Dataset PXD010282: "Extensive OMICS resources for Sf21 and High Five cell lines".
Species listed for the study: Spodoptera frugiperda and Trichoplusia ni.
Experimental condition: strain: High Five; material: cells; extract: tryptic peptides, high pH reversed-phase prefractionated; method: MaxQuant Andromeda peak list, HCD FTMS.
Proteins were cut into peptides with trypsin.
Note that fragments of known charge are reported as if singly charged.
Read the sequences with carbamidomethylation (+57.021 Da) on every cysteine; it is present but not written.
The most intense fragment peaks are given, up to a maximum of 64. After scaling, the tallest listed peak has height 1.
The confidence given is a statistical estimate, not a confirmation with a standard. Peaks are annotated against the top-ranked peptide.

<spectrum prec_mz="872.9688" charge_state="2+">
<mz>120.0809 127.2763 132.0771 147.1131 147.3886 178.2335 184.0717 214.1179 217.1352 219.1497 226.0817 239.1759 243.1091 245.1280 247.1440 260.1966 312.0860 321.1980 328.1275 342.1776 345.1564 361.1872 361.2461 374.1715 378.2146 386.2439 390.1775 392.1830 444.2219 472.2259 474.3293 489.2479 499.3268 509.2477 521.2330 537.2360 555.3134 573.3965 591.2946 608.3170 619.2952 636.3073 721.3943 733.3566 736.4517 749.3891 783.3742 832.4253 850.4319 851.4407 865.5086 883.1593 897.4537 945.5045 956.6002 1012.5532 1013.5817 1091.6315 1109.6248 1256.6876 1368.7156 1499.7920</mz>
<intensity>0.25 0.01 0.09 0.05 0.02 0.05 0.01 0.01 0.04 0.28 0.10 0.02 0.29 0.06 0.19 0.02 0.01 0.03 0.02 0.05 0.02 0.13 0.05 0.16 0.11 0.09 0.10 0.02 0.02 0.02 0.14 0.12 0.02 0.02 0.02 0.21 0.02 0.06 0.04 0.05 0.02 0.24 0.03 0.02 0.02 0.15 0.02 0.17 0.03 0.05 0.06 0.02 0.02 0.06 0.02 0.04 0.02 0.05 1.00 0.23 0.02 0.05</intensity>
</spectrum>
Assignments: y(9) at 1109.6248 | internal NQ at 243.1091 | a(2) at 219.1497 | immonium F at 120.0809 | b(5) at 636.3073 | y(10) at 1256.6876 | internal PFEY at 537.2360 | b(2) at 247.1440 | internal PFE at 374.1715 | internal PFEYVL at 749.3891 | y(4) at 474.3293 | b(3) at 361.1872 | b(4) at 489.2479 | internal NQF at 390.1775 | y(7) at 865.5086 | y(5) at 573.3965 | internal FP at 245.1280 | y(3) at 361.2461 | a(5) at 608.3170 | internal VNQ at 342.1776 | y(9)-H2O at 1091.6315 | y(1) at 147.1131 | internal FP-CO at 217.1352 | y(8) at 1012.5532 | internal EYV at 392.1830 | y(2) at 260.1966 | y(9)++ at 555.3134 | b(4)-NH3 at 472.2259 | y(6) at 736.4517 | b(5)-NH3 at 619.2952 | b(6) at 733.3566 | internal VN at 214.1179
Proposed sequence: FVNQFPFEYVLTIK (confidence 99%)
Modifications: none | Intensity explained: 78% | Backbone bonds with an ion: 12 of 13 | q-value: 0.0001 | Protein match: Tubulin--tyrosine ligase-like protein 12 (LOC113504841, A0A7E5WS43) | Residues: 318-331 | Species: Trichoplusia ni | Measured neutral mass: 1743.923 Da